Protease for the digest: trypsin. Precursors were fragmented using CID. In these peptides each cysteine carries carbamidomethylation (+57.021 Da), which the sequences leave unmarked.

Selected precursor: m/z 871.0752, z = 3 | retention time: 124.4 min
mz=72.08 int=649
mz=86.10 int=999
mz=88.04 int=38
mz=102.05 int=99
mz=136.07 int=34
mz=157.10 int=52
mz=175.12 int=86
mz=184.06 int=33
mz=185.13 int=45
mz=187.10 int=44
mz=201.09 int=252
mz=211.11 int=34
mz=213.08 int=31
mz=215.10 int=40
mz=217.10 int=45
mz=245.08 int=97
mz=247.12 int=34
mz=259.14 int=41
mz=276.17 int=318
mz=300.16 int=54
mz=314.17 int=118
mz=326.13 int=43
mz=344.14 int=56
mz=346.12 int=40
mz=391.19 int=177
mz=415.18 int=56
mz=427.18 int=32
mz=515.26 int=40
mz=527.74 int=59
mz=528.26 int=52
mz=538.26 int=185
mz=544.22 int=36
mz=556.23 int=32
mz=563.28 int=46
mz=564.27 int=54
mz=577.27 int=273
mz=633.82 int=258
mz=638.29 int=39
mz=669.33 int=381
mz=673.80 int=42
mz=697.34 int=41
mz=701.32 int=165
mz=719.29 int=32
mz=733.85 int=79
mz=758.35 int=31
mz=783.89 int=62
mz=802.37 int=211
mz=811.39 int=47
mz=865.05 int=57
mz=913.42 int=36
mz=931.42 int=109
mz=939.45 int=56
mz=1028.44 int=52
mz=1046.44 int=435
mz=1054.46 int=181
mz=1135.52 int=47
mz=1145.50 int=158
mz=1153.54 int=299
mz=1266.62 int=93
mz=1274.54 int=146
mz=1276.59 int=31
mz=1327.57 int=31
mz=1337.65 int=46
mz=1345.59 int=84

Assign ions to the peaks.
{"86.10": "immonium L/I", "72.08": "immonium V", "1046.44": "y8", "276.17": "y2", "1153.54": "b11", "201.09": "int AE", "802.37": "y6", "538.26": "y4", "1054.46": "b10", "391.19": "y3", "701.32": "y5", "1145.50": "y9", "1274.54": "y10", "314.17": "int LAE", "931.42": "y7", "102.05": "immonium E", "245.08": "int ED", "1266.62": "b12", "175.12": "y1", "1345.59": "y11", "865.05": "precursor-H2O^3+", "939.45": "b9", "415.18": "int AEVD", "344.14": "int EDV", "1028.44": "y8-H2O", "1135.52": "b11-H2O", "1337.65": "b13", "326.13": "int EDV-H2O", "259.14": "y2-NH3", "88.04": "immonium D", "136.07": "immonium Y", "1327.57": "y11-H2O"}

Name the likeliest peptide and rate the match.
TPDGPQTLEDVLAEVDETYFDTR
Reliability: 99%

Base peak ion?
The peak at m/z 86.10 belongs to immonium L/I, i.e. the immonium ion of leucine or isoleucine.

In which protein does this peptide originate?
Uncharacterized protein (HFX_0697, I3R2G0), residues 52 to 74.

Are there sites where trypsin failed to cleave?
Missed sites: 0.